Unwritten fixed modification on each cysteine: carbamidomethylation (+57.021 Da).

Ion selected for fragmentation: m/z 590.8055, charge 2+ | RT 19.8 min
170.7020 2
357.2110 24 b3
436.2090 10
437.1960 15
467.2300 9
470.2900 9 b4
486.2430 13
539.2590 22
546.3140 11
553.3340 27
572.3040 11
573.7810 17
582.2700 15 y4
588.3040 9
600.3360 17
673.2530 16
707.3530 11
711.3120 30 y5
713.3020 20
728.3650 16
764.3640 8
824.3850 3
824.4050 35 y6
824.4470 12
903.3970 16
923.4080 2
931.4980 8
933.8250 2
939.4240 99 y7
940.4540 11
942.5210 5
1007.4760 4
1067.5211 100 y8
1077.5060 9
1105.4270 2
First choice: LKDIEFMER, 0.99
Formula: C52H85N13O16S
Calculated monoisotopic mass: 1179.5958 Da
Precursor mass error: +0.6 ppm
Intensity explained: 50%

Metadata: Sample species: Nicotiana benthamiana. The peptides come from proteins digested with trypsin.